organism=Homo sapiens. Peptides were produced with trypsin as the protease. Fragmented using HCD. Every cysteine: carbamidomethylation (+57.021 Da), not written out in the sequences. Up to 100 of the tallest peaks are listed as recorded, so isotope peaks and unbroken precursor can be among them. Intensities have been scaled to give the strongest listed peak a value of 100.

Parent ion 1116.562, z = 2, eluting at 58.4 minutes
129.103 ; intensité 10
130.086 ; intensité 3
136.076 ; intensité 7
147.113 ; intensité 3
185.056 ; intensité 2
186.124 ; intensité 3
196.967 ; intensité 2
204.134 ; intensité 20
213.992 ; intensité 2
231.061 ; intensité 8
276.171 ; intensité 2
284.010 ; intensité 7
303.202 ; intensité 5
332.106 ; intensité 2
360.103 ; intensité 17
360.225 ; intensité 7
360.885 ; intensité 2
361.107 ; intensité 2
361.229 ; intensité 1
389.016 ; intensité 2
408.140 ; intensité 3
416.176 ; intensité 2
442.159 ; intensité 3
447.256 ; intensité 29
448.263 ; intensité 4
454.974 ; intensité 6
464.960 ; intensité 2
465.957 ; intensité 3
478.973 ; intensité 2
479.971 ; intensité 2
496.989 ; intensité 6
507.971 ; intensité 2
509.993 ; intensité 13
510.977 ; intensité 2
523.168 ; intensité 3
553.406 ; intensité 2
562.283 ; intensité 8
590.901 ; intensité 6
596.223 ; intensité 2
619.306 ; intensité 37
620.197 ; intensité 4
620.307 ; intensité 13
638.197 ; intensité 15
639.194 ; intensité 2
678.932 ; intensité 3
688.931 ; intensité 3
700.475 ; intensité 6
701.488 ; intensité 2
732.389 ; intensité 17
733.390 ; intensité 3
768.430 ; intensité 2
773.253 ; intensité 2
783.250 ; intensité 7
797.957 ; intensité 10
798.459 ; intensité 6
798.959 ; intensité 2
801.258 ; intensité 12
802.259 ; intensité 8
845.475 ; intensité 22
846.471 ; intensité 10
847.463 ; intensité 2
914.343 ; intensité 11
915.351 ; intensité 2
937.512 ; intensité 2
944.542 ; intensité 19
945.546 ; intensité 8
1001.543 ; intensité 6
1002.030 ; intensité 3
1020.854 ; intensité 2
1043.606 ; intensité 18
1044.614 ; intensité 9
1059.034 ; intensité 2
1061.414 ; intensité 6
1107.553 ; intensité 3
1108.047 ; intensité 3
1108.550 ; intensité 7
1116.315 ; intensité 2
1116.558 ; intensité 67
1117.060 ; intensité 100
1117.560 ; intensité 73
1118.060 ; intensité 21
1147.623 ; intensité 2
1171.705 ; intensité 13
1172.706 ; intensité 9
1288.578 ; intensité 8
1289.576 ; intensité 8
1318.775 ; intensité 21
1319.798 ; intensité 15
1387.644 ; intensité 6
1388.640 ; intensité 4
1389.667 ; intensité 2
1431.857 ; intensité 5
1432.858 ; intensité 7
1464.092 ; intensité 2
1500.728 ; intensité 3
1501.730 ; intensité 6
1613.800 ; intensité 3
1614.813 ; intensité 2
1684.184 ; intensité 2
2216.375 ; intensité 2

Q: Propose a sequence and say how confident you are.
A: DDEYDYLFKVVLIGDSGVGK (confidence 99%)

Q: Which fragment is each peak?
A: 147.113 y1, 204.134 y2, 303.202 y3, 360.225 y4, 447.256 y5, 562.283 y6, 619.306 y7, 732.389 y8, 845.475 y9, 944.542 y10, 1043.606 y11, 1171.705 y12, 1318.775 y13, 1431.857 y14, 797.957 y15^2+, 1059.034 y19^2+, 231.061 b2, 360.103 b3, 523.168 b4, 638.197 b5, 801.258 b6, 914.343 b7, 1061.414 b8, 1288.578 b10, 1387.644 b11, 1500.728 b12, 1613.800 b13, 129.103 y1-H2O, 130.086 y1-NH3, 186.124 y2-H2O, 783.250 b6-H2O, 332.106 a3, 1107.553 precursor-H2O^2+, 1116.558 precursor^2+, 276.171 FK internal, 408.140 DEY internal, 442.159 YDY internal, 136.076 immonium Y, 361.107 b3 M+1, 361.229 y4 M+1, 448.263 y5 M+1, 620.307 y7 M+1, 733.390 y8 M+1, 798.459 y15^2+ M+1, 798.959 y15^2+ M+2, 802.259 b6 M+1, 846.471 y9 M+1, 915.351 b7 M+1, 945.546 y10 M+1, 1044.614 y11 M+1, 1108.047 precursor-H2O^2+ M+1, 1108.550 precursor-H2O^2+ M+2, 1117.060 precursor^2+ M+1, 1117.560 precursor^2+ M+2, 1118.060 precursor^2+ M+3, 1172.706 y12 M+1, 1289.576 b10 M+1, 1388.640 b11 M+1, 1432.858 y14 M+1, 1614.813 b13 M+1

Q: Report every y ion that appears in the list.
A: y1, y2, y3, y4, y5, y6, y7, y8, y9, y10, y11, y12, y13, y14, y15 and y19.

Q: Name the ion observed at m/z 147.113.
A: The peak at m/z 147.113 comes from y1, that is, the last residue (K), charge 1+.

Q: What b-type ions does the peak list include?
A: b2, b3, b4, b5, b6, b7, b8, b10, b11, b12 and b13.

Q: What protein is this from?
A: Ras-related protein Rab-11B (RAB11B, Q15907), residues 5 to 24; the same sequence is also encoded elsewhere (other genes: 1).